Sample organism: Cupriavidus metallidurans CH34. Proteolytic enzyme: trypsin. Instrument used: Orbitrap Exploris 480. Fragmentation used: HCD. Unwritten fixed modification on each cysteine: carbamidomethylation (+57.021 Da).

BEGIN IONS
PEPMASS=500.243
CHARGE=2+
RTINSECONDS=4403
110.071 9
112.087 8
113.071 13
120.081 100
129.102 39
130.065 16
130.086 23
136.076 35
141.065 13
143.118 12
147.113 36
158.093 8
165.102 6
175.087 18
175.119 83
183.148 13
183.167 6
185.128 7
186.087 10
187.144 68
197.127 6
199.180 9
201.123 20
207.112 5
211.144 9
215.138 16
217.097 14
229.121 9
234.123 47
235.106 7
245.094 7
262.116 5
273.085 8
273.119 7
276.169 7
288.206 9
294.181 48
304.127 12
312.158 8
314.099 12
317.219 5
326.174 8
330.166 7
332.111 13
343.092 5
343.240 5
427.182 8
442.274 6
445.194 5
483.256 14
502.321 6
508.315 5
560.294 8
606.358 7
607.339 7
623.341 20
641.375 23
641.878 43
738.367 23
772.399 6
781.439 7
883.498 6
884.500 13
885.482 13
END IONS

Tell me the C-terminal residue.
Lysine [K].

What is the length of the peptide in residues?
It contains 8 residues.

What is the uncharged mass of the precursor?
998.471 Da = 2 × (m/z − 1.00728).

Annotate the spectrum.
147.113 y1, 294.181 y2, 508.315 y4, 623.341 y5, 738.367 y6, 262.116 b2, 129.102 y1-H2O, 130.086 y1-NH3, 276.169 y2-H2O, 245.094 b2-NH3, 234.123 a2, 312.158 int. DTI-H2O, 314.099 int. DDT-H2O, 330.166 int. DTI, 332.111 int. DDT, 445.194 int. DDTI, 120.081 Imm-F

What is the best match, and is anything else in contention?
NFDDTIFK (confidence 0.99)

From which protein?
Ribonuclease G (rng, Q1LQB2), residues 336 to 343.